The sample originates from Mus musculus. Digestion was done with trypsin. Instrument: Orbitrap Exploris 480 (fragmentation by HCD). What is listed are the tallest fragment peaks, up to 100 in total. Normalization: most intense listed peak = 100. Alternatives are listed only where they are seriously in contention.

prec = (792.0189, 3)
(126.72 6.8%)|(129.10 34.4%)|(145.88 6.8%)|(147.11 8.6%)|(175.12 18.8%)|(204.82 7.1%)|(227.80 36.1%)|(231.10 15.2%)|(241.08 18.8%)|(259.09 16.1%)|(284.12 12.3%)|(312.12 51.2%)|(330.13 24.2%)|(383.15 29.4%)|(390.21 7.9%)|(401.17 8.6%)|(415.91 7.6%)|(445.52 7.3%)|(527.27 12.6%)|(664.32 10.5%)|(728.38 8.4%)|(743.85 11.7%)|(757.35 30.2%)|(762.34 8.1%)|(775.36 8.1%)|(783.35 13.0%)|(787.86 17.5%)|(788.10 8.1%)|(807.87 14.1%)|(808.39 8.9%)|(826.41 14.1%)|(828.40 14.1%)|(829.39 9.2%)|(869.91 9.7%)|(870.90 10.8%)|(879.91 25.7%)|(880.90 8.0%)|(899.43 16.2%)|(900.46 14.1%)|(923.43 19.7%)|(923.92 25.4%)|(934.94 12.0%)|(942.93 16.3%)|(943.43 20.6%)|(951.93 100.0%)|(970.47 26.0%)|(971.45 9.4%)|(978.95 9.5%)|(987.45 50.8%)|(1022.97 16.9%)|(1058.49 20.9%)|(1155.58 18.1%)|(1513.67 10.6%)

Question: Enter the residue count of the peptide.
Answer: 25 amino acid residues.

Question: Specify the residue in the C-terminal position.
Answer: Arginine (R)

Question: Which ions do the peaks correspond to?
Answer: 175.12 is y1 +R, 390.21 is y3 +SQ, 527.27 is y4 +H, 757.35 is y6 +TE, 828.40 is y7 +A, 899.43 is y8 +A, 970.47 is y9 +A, 1155.58 is y11 +GK, 664.32 is y13 2+ +GD, 807.87 is y16 2+ +TGE, 879.91 is y18 2+ +GS, 923.43 is y19 2+ +S, 951.93 is y20 2+ +G, 987.45 is y21 2+ +A, 1022.97 is y22 2+ +A, 1058.49 is y23 2+ +A, 259.09 is b2 +EE, 330.13 is b3 +A, 401.17 is b4 +A, 870.90 is y18-H2O 2+, 942.93 is y20-H2O 2+, 943.43 is y20-NH3 2+, 978.95 is y21-NH3 2+, 241.08 is b2-H2O, 312.12 is b3-H2O, 383.15 is b4-H2O, 231.10 is a2, 923.92 is y19 2+ iso1

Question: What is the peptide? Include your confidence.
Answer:
#1 EEAAAGSGSTGEGDGKAAATEHSQR (99%)

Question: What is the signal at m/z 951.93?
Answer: m/z 951.93 is assigned as y20 2+, that is, the last 20 residues (GSGSTGEGDGKAAATEHSQR), charge 2+.

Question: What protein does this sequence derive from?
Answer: 26S proteasome non-ATPase regulatory subunit 3 (Psmd3, P14685), residues 37 to 61.

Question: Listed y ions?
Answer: y1, y3, y4, y6, y7, y8, y9, y11, y13, y16, y18, y19, y20, y21, y22 and y23.

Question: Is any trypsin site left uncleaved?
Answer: 1, namely after K16.